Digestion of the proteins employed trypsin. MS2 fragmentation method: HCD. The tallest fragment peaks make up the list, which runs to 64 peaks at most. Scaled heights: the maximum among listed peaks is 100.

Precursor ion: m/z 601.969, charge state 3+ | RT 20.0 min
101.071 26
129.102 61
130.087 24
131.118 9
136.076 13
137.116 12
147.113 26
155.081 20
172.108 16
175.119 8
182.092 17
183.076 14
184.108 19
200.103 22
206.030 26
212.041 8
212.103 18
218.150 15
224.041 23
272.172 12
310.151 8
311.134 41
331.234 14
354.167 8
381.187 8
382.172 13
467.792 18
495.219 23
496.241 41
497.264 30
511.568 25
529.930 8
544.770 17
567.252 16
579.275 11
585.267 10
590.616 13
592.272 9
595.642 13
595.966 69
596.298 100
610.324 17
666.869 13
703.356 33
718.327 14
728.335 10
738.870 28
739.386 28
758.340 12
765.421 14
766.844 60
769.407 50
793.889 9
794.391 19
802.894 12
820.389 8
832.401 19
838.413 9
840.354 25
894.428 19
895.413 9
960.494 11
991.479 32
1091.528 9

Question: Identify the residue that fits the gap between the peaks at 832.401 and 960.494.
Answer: The distance between the peaks is 128.093, which fits the residue mass of lysine (K), 128.095.

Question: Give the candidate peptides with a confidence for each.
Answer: QAQAADKMKEQEDLAK
Estimated confidence: very high, 99%

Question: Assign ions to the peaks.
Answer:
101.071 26 a1
129.102 61 y1-H2O
130.087 24 y1-NH3
131.118 9 none
136.076 13 none
137.116 12 none
147.113 26 y1
155.081 20 none
172.108 16 a2
175.119 8 none
182.092 17 b2-H2O
183.076 14 b2-NH3
184.108 19 none
200.103 22 b2
206.030 26 none
212.041 8 none
212.103 18 none
218.150 15 y2
224.041 23 none
272.172 12 none
310.151 8 b3-H2O
311.134 41 b3-NH3
331.234 14 y3
354.167 8 none
381.187 8 b4-H2O
382.172 13 b4-NH3
467.792 18 none
495.219 23 none
496.241 41 none
497.264 30 none
511.568 25 none
529.930 8 none
544.770 17 none
567.252 16 b6-H2O
579.275 11 none
585.267 10 b6
590.616 13 none
592.272 9 none
595.642 13 none
595.966 69 parent-H2O+++
596.298 100 parent-NH3+++
610.324 17 y10++
666.869 13 none
703.356 33 y6
718.327 14 none
728.335 10 b13-H2O++
738.870 28 y13++
739.386 28 none
758.340 12 none
765.421 14 none
766.844 60 none
769.407 50 none
793.889 9 b14++
794.391 19 y14-NH3++
802.894 12 y14++
820.389 8 b15-H2O++
832.401 19 y7
838.413 9 y15++
840.354 25 none
894.428 19 none
895.413 9 none
960.494 11 y8
991.479 32 none
1091.528 9 y9

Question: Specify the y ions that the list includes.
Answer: y1, y2, y3, y6, y7, y8, y9, y10, y13, y14 and y15.

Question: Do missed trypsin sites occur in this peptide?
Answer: Cleavage was missed after K7 and K9, for a total of 2.